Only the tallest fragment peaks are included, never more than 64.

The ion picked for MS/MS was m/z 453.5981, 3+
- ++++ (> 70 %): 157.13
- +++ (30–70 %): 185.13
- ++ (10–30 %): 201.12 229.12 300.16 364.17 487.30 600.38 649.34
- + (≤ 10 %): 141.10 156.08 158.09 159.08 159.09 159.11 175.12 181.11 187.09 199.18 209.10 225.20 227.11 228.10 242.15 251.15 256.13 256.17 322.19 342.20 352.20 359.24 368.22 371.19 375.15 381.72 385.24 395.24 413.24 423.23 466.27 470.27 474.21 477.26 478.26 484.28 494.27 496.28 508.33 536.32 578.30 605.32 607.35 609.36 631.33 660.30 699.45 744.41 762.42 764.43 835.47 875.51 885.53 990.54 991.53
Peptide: AIAIDLLATLHAH (confidence 99%)
Monoisotopic mass: 1357.7718 Da
Precursor error: +0.5 ppm
Bond coverage: 10 of 12
Source protein: Endoribonuclease L-PSP (Protein synthesis inhibitor) (Rmet_2512, Q1LKD7)
Residues: 67-79
Specificity: one end was not made by the enzyme
Stretches of unproven order: A1-I2, I4-D5
Assignments:
156.08,y1
157.13,a2
185.13,b2
201.12,int(ID-CO)
209.10,y2-H2O
227.11,y2
229.12,int(ID)
251.15,int(LH)
256.17,b3
300.16,int(AID)
322.19,int(LHA)
342.20,int(IDL)
352.20,int(TLH)
364.17,y3
381.72,y7^2
413.24,int(IAID)
423.23,int(ATLH)
477.26,y4
484.28,b5
578.30,y5
631.33,y6-H2O
649.34,y6
744.41,y7-H2O
762.42,y7
875.51,y8

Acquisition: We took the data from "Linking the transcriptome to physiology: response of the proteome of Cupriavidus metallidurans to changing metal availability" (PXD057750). The sample was prepared from Cupriavidus metallidurans CH34. Sample conditions: medium: Tris-buffered mineral salt medium with sodium gluconate. The proteins underwent trypsin digestion. Instrument used: Orbitrap Exploris 480. Fragmentation used: HCD.